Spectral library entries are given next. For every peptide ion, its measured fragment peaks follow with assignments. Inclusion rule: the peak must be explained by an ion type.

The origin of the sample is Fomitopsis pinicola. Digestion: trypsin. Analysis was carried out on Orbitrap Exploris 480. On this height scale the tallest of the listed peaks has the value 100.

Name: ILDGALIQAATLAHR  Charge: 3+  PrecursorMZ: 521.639
Peak: 175.119 / 32 y1
Peak: 199.180 / 77 a2
Peak: 227.176 / 35 b2
Peak: 242.153 / 24 internal GAL
Peak: 244.092 / 80 internal DGA
Peak: 357.178 / 59 internal LDGA
Peak: 425.243 / 20 y8-H2O(2+)
Peak: 496.297 / 22 y4
Peak: 597.348 / 43 y5
Peak: 668.385 / 47 y6
Peak: 739.426 / 67 y7
Peak: 850.452 / 26 y8-NH3
Peak: 867.475 / 100 y8
Peak: 980.562 / 60 y9
Match confidence: 0.99